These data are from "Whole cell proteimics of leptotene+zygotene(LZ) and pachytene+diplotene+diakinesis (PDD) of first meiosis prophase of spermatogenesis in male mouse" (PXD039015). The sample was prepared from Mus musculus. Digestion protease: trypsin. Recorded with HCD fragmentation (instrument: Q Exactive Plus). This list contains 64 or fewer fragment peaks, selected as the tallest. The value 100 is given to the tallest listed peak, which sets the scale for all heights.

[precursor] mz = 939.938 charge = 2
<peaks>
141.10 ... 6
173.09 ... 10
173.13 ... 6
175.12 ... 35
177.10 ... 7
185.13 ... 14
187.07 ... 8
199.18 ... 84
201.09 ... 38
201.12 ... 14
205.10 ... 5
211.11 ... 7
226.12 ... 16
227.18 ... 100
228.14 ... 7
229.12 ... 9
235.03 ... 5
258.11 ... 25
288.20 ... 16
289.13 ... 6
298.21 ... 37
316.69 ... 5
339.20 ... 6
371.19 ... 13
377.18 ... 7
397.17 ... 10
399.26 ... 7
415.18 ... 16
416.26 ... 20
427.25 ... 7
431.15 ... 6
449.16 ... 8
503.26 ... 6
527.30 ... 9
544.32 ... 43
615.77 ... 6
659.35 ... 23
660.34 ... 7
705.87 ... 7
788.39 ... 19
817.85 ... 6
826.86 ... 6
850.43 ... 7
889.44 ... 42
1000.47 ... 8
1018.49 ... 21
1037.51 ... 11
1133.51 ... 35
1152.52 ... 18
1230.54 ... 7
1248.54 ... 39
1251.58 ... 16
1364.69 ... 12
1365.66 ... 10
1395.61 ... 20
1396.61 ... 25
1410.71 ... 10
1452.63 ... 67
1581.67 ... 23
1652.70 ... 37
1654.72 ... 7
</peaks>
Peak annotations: b2 at 227.18; a2 at 199.18; y12 at 1452.63; y4 at 544.32; y7 at 889.44; y10 at 1248.54; internal AE at 201.09; y14 at 1652.70; b3 at 298.21; y9 at 1133.51; y1 at 175.12; internal AEG at 258.11; y11+i at 1396.61; y13 at 1581.67; y5 at 659.35; y8 at 1018.49; y11 at 1395.61; y3 at 416.26; y6 at 788.39; y2 at 288.20; internal LA at 185.13; internal LAEG at 371.19; internal AE-28 at 173.09; y4-17 at 527.30; internal EG at 187.07; y8-18 at 1000.47; internal GF-28 at 177.10; y10-18 at 1230.54; b4 at 427.25; a4 at 399.26; y14(2+) at 826.86; y14-18(2+) at 817.85; y10-18(2+) at 615.77; internal GF at 205.10
Assignment: LLAEGFDDETEDQQLR
Certainty: good
Lower-ranked matches: none in contention
PTMs: none
Share of listed intensity explained: 78%
Cleavages seen: 14 of 15
Source protein: AP-4 complex subunit epsilon-1 (Ap4e1, Q80V94)
Residues: 472-487
Residues whose order the peaks leave open: none